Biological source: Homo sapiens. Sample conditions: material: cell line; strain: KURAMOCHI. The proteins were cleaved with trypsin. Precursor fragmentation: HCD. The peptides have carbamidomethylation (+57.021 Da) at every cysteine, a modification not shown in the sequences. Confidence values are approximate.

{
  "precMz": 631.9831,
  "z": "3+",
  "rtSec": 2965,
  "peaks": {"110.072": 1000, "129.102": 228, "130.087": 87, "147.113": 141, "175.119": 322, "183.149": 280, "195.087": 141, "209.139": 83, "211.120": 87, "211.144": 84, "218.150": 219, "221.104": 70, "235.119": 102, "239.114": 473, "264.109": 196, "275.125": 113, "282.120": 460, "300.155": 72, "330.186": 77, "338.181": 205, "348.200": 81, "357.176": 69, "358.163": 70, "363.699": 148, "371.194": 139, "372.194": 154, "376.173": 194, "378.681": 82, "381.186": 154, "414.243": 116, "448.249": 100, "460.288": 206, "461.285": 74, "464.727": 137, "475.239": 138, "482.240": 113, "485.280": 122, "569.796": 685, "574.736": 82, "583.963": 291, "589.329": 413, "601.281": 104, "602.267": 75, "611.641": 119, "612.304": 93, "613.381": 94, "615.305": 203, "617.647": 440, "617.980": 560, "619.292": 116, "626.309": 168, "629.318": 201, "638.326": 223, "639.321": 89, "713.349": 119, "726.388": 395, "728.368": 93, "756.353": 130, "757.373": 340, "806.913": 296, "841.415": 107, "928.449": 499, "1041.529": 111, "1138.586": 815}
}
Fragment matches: {"175.12": "y1", "460.29": "y4", "589.33": "y5", "726.39": "y6", "363.70": "y6^2", "841.42": "y7", "928.45": "y8", "464.73": "y8^2", "1041.53": "y9", "1138.59": "y10", "569.80": "y10^2", "638.33": "y11^2", "757.37": "y13^2", "806.91": "y14^2", "583.96": "y15^3", "282.12": "b2", "381.19": "b3", "482.24": "b4", "619.29": "b5", "756.35": "b6", "378.68": "b6^2", "629.32": "y11-18^2", "264.11": "b2-18", "601.28": "b5-18", "626.31": "parent-17^3", "183.15": "PL-28 internal", "211.12": "TH-28 internal", "211.14": "PL internal", "221.10": "TH-18 internal", "235.12": "HP internal", "239.11": "TH internal", "275.13": "HH internal", "338.18": "HVT internal", "358.16": "THH-18 internal", "376.17": "THH internal", "475.24": "HVTH internal", "110.07": "Imm-H"}
Rank 1: (carb)-THVTHHPLSDHEATLR - uncertain; else (carb)-THVTHHPISDHEATLR - uncertain
The I/L forms fit the peaks equally well.
Measured neutral mass: 1892.927 Da